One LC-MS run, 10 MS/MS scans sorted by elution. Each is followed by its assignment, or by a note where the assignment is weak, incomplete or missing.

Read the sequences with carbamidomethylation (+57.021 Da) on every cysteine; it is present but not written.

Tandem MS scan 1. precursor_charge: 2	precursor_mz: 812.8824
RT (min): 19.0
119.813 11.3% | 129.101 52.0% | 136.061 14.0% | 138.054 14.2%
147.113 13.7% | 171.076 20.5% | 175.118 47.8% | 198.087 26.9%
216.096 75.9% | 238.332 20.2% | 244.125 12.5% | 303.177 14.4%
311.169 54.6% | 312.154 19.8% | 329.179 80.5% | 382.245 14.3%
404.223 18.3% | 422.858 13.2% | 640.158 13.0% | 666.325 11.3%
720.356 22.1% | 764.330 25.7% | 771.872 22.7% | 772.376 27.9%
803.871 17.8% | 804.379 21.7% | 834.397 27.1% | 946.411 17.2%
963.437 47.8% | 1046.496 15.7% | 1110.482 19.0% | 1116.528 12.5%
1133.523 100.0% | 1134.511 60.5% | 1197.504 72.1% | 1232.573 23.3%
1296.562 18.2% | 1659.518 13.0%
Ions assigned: 329.179 (b3), 216.096 (b2), 1197.504 (y10), 311.169 (b3-H2O), 175.118 (y1), 963.437 (y8), 834.397 (y7), 198.087 (b2-H2O), 1232.573 (y11-CH4SO), 720.356 (y6), 804.379 (p-NH3 2+), 312.154 (b3-NH3), 1110.482 (y9), 404.223 (y3), 1296.562 (y11), 803.871 (p-H2O 2+), 946.411 (y8-NH3), 303.177 (y2)
Proposed peptide: QSLVSM[+15.9949]ENTNTTQR (0.99)
Mods: oxidation on M6; Chemical formula: C63H109N21O27S; Monoisotopic mass: 1623.7522 Da; Error: -1.2 ppm; Neutral mass: 1623.750 Da; Residues whose order the peaks leave open: Q1-S2, T9-T11

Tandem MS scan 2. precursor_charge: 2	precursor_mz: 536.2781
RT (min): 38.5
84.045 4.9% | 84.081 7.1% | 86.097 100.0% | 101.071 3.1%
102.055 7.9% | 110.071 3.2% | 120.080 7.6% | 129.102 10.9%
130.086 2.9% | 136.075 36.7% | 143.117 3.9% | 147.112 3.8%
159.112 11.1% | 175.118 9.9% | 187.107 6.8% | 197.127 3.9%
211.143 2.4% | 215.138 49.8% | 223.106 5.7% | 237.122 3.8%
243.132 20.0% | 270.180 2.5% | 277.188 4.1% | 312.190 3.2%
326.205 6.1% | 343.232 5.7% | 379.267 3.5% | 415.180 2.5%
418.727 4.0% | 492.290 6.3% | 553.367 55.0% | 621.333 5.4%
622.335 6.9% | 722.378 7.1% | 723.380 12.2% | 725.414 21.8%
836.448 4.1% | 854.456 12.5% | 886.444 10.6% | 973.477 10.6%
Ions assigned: 136.075 (immonium Y), 159.112 (a2), 175.118 (y1), 102.055 (immonium E), 120.080 (immonium F), 722.378 (y6), 187.107 (b2), 492.290 (y4), 621.333 (y5), 84.045 (immonium E-H2O)
Proposed peptide: VSYTEAFVR (0.99)
Mods: none; Chemical formula: C49H74N12O15; Monoisotopic mass: 1070.5397 Da; Error: +1.9 ppm; Neutral mass: 1070.542 Da; Residues whose order the peaks leave open: V1-S2, A6-V8

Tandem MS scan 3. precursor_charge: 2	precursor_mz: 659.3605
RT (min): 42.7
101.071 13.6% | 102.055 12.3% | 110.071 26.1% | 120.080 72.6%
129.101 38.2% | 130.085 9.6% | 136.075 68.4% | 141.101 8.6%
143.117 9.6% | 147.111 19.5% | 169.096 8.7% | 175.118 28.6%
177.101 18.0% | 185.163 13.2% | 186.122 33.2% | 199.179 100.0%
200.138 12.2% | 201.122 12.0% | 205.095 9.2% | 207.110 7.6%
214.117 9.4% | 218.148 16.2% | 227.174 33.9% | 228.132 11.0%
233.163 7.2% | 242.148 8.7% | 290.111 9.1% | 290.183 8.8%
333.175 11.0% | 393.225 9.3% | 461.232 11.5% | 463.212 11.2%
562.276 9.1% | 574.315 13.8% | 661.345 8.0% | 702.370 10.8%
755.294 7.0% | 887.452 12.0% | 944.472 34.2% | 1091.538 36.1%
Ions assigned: 199.179 (a2), 120.080 (immonium F), 129.101 (y1-H2O), 1091.538 (y10), 944.472 (y9), 227.174 (b2), 147.111 (y1), 177.101 (int(FG-CO)), 218.148 (y2), 574.315 (y5), 101.071 (immonium Q), 200.138 (y2-H2O), 201.122 (y2-NH3), 887.452 (y8), 461.232 (y4), 333.175 (y3), 702.370 (y6), 130.085 (y1-NH3), 205.095 (int(FG)), 242.148 (int(QL))
Proposed peptide: LIFGGQQLQDAK (0.99)
Mods: none; Chemical formula: C59H96N16O18; Monoisotopic mass: 1316.7089 Da; Error: -1.8 ppm; Neutral mass: 1316.706 Da; Residues whose order the peaks leave open: G5-Q6

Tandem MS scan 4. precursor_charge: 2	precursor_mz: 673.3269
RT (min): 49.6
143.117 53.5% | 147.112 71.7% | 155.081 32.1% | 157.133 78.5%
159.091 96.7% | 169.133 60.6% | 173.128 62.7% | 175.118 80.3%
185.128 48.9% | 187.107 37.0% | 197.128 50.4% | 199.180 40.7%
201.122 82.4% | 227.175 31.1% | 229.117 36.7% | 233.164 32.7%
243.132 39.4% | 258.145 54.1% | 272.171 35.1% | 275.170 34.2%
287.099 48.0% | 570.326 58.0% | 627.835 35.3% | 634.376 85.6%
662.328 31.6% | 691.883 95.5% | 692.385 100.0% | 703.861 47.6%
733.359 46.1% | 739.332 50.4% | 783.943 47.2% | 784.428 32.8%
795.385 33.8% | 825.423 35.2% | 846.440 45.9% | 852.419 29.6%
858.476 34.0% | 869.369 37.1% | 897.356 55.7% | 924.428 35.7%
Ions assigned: 175.118 (y1), 157.133 (a2), 185.128 (b2), 272.171 (y2)
Proposed peptide: AIATYDYFEPR (0.60)
Neutral mass: 1344.639 Da

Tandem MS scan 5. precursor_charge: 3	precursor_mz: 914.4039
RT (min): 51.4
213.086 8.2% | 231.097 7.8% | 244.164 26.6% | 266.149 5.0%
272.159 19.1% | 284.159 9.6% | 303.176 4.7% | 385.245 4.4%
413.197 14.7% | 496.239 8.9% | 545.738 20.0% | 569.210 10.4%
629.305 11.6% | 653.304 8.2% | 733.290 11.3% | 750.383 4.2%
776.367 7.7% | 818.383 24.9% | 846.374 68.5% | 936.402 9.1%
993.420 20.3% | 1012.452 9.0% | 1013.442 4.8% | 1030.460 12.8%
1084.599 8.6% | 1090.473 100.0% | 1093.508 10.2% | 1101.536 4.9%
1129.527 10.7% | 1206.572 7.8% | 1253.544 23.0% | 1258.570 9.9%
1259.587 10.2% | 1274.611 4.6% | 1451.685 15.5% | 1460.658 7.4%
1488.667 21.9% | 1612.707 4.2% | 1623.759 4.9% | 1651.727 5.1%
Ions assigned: 1090.473 (y8), 846.374 (b7), 818.383 (a7), 1253.544 (y9), 1488.667 (b13), 993.420 (y7), 545.738 (y8 2+), 1030.460 (b9), 629.305 (y4), 733.290 (b6), 1129.527 (b10), 1258.570 (b11), 284.159 (int(PSV)), 936.402 (y6), 1012.452 (b9-H2O), 213.086 (int(ET-H2O)), 231.097 (int(ET)), 776.367 (y5), 1460.658 (a13), 1651.727 (b14), 266.149 (int(PSV-H2O)), 1101.536 (a10), 1013.442 (b9-NH3), 303.176 (y2)
Proposed peptide: TREECGLPSVETEYPGCFYYQR (0.98)
Mods: only the fixed ones; Chemical formula: C119H173N31O40S2; Monoisotopic mass: 2740.1898 Da; Error: +0.0 ppm; Neutral mass: 2740.190 Da; Residues whose order the peaks leave open: T1-G6, P8-S9, T12-E13, Q21-R22

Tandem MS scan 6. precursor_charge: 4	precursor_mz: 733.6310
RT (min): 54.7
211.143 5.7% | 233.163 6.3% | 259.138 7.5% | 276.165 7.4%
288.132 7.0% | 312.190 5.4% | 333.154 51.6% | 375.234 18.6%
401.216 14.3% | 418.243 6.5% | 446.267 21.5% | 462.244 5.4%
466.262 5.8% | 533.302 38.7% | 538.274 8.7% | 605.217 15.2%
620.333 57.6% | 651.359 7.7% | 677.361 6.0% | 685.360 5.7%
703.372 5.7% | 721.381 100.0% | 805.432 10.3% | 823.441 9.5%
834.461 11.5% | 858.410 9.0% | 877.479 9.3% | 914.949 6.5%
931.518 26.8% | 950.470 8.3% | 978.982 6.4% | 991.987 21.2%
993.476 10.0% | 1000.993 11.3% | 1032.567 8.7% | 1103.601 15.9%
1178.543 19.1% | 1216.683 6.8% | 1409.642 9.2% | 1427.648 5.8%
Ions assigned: 721.381 (y7), 620.333 (y6), 333.154 (b3), 533.302 (y5), 931.518 (y9), 446.267 (y4), 991.987 (b18-H2O 2+), 1178.543 (b10), 375.234 (y3), 1103.601 (y11), 605.217 (int(PYNDD)), 401.216 (int(PFVG)), 1000.993 (b18 2+), 877.479 (y17 2+), 858.410 (b15 2+), 538.274 (int(PFVGH)), 1032.567 (y10), 950.470 (b17 2+), 651.359 (int(PFVGHL)), 259.138 (y2-NH3), 276.165 (y2), 1216.683 (y12), 914.949 (b16 2+), 466.262 (y9 2+), 703.372 (y7-H2O), 211.143 (int(PI)), 312.190 (int(TPI))
Proposed peptide: ANFIKPYNDDPFVGHLATPITSSAVTR (0.99)
Mods: none; Chemical formula: C133H203N35O40; Monoisotopic mass: 2930.4927 Da; Error: +0.8 ppm; Neutral mass: 2930.495 Da; Residues whose order the peaks leave open: A1-F3, I4-D10, P11-H15, P19-I20, T26-R27

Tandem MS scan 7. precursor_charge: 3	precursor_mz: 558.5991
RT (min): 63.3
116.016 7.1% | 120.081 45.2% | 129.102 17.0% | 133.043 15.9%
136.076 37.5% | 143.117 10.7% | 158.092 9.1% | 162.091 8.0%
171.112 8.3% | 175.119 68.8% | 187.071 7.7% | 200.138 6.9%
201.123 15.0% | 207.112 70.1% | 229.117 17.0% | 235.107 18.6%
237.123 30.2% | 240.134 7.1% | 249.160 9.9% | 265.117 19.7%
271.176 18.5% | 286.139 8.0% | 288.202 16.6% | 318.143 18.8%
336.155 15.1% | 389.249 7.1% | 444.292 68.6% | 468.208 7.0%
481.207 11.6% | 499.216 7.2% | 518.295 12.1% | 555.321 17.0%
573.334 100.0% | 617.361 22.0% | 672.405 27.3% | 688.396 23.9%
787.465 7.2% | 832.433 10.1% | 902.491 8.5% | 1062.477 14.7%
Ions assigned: 573.334 (y5), 207.112 (a2), 175.119 (y1), 444.292 (y4), 120.081 (immonium F), 136.076 (immonium Y), 237.123 (int(TY-CO)), 672.405 (y6), 265.117 (int(TY)), 318.143 (b3-H2O), 235.107 (b2), 271.176 (y2-NH3), 555.321 (y5-H2O), 229.117 (int(ID)), 288.202 (y2), 133.043 (immonium C(cam)), 336.155 (b3), 201.123 (int(ID-CO)), 1062.477 (y9), 481.207 (b4-H2O), 832.433 (y7), 158.092 (y1-NH3), 286.139 (int(VEG)), 187.071 (int(EG)), 499.216 (b4)
Proposed peptide: SFTYIDDCVEGVLR (0.99)
Mods: only the fixed ones; Chemical formula: C73H112N18O25S; Monoisotopic mass: 1672.7767 Da; Error: -0.7 ppm; Neutral mass: 1672.775 Da; Residues whose order the peaks leave open: S1-F2, G11-V12

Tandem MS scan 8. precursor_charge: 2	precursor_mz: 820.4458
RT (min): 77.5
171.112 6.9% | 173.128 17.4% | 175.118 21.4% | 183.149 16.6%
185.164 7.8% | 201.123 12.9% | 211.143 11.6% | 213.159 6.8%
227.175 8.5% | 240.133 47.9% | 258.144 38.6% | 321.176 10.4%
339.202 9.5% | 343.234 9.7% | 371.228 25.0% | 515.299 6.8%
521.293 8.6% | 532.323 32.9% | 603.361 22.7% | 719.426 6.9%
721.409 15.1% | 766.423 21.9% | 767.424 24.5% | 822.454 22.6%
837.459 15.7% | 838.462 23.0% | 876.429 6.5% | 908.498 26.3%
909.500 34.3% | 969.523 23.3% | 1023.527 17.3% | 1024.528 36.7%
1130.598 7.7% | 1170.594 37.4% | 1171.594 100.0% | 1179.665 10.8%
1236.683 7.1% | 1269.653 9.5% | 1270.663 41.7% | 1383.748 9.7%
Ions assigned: 240.133 (b3-H2O), 258.144 (b3), 1170.594 (y10), 532.323 (y4), 908.498 (y8), 371.228 (b4), 603.361 (y5), 766.423 (y6), 175.118 (y1), 1023.527 (y9), 837.459 (y7), 343.234 (a4), 1269.653 (y11), 515.299 (y4-NH3)
Proposed peptide: GSILVFDAAYAPFIR (0.99)
Mods: none; Chemical formula: C79H118N18O20; Monoisotopic mass: 1638.8770 Da; Error: +0.0 ppm; Neutral mass: 1638.877 Da; Residues whose order the peaks leave open: G1-I3, P12-I14

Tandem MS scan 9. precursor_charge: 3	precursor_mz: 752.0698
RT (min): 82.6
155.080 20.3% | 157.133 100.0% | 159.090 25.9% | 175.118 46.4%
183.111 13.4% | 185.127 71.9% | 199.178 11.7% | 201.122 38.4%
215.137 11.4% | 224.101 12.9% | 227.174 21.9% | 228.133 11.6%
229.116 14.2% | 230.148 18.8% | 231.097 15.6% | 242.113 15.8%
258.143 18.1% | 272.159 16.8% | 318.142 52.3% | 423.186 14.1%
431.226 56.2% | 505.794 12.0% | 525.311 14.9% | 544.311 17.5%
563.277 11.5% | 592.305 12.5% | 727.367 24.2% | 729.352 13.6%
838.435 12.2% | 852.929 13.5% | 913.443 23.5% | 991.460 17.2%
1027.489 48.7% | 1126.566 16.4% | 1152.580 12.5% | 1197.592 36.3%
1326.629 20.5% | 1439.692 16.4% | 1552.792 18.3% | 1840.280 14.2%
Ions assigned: 157.133 (a2), 185.127 (b2), 431.226 (int(PGYL)), 318.142 (int(PGY)), 1027.489 (y8), 201.122 (int(LS)), 1197.592 (y10), 159.090 (immonium W), 727.367 (y6), 913.443 (y7), 227.174 (int(LI)), 1326.629 (y11), 155.080 (int(PG)), 1552.792 (y13), 258.143 (y2-NH3), 544.311 (int(PGYLI)), 272.159 (b3), 1126.566 (y9), 242.113 (int(SPG)), 525.311 (y4), 183.111 (int(LS-H2O)), 224.101 (int(SPG-H2O)), 199.178 (int(LI-CO))
Proposed peptide: ALSPGYLIIEAVNWSDHLQK (0.99)
Mods: none; Chemical formula: C104H160N26O30; Monoisotopic mass: 2253.1794 Da; Error: +3.6 ppm; Neutral mass: 2253.188 Da; Residues whose order the peaks leave open: A1-L2, P4-L7, S15-D16, H17-K20

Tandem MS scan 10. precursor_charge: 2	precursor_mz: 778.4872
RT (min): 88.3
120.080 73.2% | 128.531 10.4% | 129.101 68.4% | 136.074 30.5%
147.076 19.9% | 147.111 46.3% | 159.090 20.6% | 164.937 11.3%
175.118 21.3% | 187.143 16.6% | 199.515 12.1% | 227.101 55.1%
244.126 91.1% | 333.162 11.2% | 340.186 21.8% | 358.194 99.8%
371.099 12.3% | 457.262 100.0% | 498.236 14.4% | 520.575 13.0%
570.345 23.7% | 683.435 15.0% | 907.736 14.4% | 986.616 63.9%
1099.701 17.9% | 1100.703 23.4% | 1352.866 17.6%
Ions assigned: 457.262 (b4), 358.194 (b3), 129.101 (y1-H2O), 986.616 (y9), 227.101 (b2-H2O), 147.111 (y1), 570.345 (b5), 1100.703 (y10 13C), 340.186 (b3-H2O), 1099.701 (y10), 683.435 (b6)
Proposed peptide: [+42.0106]-TTIVLIKEAIATLK (0.90)
Mods: acetylation on the N-terminus; Chemical formula: C72H130N16O21; Monoisotopic mass: 1554.9596 Da; Error: +0.1 ppm; Neutral mass: 1554.960 Da; Residues whose order the peaks leave open: T1-I3, K7-L13

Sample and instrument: Taxon: Phaeodactylum tricornutum. Conditions of this sample: material: cells. The digestion used trypsin. MS instrument: Q Exactive Plus.